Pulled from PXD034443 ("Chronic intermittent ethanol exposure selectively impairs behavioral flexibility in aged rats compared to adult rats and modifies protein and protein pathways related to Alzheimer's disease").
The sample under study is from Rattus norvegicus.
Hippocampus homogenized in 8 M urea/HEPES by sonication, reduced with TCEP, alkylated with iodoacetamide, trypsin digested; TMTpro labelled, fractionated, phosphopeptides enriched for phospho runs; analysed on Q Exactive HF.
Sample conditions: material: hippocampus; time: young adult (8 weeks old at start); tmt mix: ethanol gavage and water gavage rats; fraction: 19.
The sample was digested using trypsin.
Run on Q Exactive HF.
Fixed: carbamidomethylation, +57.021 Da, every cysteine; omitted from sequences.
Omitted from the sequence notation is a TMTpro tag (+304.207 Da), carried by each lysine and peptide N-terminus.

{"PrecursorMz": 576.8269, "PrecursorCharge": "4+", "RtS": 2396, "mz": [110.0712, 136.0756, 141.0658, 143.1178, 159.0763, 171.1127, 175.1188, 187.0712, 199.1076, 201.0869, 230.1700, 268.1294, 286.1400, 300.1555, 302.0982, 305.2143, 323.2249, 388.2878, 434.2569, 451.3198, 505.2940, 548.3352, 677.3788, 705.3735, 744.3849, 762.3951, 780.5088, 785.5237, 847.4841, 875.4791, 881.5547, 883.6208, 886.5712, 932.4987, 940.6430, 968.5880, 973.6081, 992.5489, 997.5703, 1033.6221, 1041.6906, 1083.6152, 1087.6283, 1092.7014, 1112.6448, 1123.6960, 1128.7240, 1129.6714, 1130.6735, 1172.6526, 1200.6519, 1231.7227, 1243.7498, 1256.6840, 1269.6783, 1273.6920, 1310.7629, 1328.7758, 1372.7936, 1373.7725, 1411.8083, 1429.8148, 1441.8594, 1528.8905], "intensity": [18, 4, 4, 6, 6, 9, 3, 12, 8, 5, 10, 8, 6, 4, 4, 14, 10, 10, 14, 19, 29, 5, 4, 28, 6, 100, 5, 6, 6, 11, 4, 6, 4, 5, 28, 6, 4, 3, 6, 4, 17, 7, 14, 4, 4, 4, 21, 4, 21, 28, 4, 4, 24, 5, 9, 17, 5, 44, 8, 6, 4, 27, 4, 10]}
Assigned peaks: y1 = 451.3198 | y2 = 883.6208 | y3 = 940.6430 | y4 = 1041.6906 | y5 = 1128.7240 | y6 = 1243.7498 | y7 = 1372.7936 | y8 = 1429.8148 | b1 = 434.2569 | b2 = 505.2940 | b4 = 705.3735 | b5 = 762.3951 | b6 = 875.4791 | b7 = 932.4987 | y8-H2O = 1411.8083 | b5-H2O = 744.3849 | a3 = 548.3352 | a4 = 677.3788 | a6 = 847.4841 | internal TG-H2O = 141.0658 | internal GL-CO = 143.1178 | internal TG = 159.0763 | internal GL = 171.1127 | internal EG = 187.0712 | internal AE = 201.0869 | internal EGL = 300.1555 | internal GED = 302.0982 | cleaved tag = 305.2143
Match: EAAEGLGEDSTGKK, almost certain, 99%
Mods: only the fixed ones
Chemical formula: C80[13C]21H169N19[15N]6O34
Mass error: -0.2 ppm
Backbone bonds with an ion: 12 of 13
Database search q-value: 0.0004
Protein match: CRACD like (Cracdl, A0A8I6AQQ3)
Protein positions: 41-54
Neutral mass: 2303.278 Da